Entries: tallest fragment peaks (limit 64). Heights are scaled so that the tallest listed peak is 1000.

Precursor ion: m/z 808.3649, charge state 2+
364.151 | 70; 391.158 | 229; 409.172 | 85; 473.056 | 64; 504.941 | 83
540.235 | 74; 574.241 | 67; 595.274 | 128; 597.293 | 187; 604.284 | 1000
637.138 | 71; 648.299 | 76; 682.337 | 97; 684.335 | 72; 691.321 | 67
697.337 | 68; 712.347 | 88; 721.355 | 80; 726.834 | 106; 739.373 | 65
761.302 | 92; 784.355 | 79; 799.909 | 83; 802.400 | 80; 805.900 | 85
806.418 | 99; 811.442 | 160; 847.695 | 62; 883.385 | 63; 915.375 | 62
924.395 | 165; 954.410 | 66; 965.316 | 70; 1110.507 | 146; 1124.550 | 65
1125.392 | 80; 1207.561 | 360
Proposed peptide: FSSSPPAEESPTDHK
How sure: 0.90
PTMs: none
Calculated mass: 1614.7162 Da
Precursor mass error: -0.6 ppm
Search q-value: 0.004
Measured neutral mass: 1614.715 Da
Termini: one end was not made by the enzyme
Order taken from the database: F1-S2, P6-E9, S10-K15
Peak annotations:
y6: 684.335
y10: 1110.507
y11: 1207.561
y11^2+: 604.284
y13^2+: 691.321
b4: 409.172
y11-18^2+: 595.274
b4-18: 391.158

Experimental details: Origin (species): Arabidopsis thaliana. The protease here was trypsin. The instrument used was maXis.